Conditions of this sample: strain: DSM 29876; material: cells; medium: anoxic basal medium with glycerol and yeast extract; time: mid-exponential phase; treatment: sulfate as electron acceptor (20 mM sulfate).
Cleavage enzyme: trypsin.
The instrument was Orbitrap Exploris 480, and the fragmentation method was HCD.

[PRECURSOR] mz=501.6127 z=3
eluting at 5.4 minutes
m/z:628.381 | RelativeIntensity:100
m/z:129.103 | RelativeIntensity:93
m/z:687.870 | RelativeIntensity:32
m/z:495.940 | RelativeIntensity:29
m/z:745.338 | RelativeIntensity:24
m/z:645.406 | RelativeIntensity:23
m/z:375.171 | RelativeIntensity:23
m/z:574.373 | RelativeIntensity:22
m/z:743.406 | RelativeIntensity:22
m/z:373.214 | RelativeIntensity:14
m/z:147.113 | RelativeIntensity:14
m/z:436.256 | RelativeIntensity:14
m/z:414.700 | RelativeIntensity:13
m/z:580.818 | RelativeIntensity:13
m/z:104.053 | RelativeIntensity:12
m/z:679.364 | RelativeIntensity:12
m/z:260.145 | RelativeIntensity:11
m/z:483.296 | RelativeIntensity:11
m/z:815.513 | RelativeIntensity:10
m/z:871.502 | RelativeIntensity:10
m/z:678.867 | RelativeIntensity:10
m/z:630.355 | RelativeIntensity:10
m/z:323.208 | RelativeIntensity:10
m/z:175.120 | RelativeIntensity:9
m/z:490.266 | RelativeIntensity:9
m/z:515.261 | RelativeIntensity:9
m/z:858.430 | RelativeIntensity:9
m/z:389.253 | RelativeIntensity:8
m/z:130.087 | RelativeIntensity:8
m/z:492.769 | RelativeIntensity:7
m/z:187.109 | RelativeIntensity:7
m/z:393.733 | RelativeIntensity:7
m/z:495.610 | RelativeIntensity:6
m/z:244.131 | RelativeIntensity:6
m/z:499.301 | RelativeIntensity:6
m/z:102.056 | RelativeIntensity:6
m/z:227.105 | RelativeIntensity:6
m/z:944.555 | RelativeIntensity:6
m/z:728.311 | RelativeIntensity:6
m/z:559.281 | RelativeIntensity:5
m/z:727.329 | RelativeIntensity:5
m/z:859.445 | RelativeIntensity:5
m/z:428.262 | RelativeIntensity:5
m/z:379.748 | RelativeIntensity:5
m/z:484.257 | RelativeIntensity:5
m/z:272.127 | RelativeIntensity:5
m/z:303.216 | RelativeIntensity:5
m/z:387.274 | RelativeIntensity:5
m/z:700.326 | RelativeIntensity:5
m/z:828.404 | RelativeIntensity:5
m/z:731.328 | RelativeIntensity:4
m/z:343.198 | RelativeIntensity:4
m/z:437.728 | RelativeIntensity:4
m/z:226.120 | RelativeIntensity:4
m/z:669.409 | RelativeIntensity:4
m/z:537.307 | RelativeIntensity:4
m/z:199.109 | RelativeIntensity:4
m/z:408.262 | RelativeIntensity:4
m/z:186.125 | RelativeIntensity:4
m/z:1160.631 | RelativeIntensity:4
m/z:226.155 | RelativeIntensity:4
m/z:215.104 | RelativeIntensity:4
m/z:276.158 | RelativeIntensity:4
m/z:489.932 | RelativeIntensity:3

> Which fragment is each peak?
  628.381 y7-NH3
  129.103 y1-H2O
  687.870 y14++
  495.940 prec-NH3+++
  745.338 b7
  645.406 y7
  574.373 y6
  147.113 y1
  580.818 y12++
  679.364 y14-NH3++
  815.513 y9
  678.867 b14++
  630.355 y13++
  323.208 y7++
  858.430 b8
  389.253 y4
  130.087 y1-NH3
  187.109 int. VS
  495.610 prec-H2O+++
  244.131 b2
  102.056 imm E
  227.105 b2-NH3
  944.555 y10
  728.311 b7-NH3
  559.281 b5
  727.329 b7-H2O
  379.748 y8++
  343.198 b3
  226.120 b2-H2O
  537.307 y11++
  408.262 y9++
  186.125 int. GK
  1160.631 y12
  215.104 int. DV

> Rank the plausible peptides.
- KDVSEEGLAGKGGKK, confident

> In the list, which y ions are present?
y1, y4, y6, y7, y8, y9, y10, y11, y12, y13 and y14.

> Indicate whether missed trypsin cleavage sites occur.
The chain stayed uncut after K1, K11 and K14, which makes 3.

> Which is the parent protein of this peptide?
CRISPR associated protein Cas6 (DEACI_0128, A0A8S0W543), residues 267 to 281.